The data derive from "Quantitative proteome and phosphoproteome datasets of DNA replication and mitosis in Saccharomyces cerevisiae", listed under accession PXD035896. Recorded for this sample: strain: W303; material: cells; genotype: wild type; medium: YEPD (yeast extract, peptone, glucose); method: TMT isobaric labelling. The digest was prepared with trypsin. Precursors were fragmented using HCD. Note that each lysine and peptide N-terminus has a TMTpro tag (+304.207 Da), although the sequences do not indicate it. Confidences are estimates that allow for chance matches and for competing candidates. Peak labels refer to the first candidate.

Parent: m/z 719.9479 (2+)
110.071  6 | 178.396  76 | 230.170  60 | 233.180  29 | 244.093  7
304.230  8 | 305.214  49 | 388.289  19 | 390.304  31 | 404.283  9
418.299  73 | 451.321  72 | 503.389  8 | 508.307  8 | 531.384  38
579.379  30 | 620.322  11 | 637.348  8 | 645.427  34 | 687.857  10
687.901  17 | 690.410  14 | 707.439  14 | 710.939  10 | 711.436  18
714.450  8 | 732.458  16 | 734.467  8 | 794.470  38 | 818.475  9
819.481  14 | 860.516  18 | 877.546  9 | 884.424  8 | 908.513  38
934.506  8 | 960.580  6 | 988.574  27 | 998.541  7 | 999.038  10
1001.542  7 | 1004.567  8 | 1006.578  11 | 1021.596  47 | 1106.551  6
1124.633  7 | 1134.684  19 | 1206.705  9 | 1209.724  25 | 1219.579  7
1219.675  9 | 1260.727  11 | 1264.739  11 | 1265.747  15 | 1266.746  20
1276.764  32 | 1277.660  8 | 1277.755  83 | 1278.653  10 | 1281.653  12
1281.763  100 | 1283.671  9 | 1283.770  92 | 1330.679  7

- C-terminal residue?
  K, that is, lysine.

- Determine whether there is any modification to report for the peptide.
  No, none to report.

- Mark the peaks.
  y1+ (451.321), y2+ (579.379), y3+ (707.439), y4+ (794.470), y5+ (908.513), y6+ (1021.596), b1+ (418.299), b2+ (531.384), b3+ (645.427), b4+ (732.458), b5+ (860.516), b6+ (988.574), y3-NH3+ (690.410), y6-NH3+ (1004.567), b4-H2O+ (714.450), a1+ (390.304), a2+ (503.389), a6+ (960.580), precursor-H2O++ (710.939), precursor-NH3++ (711.436), whole tag (305.214)

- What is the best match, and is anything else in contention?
  LLNSQQK, 99%

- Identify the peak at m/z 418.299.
  The peak at m/z 418.299 is the ion b1+, which here means the first residue (L), charge 1+.

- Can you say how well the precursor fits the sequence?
  From the calculated m/z, 719.9473, an error of +0.8 ppm follows.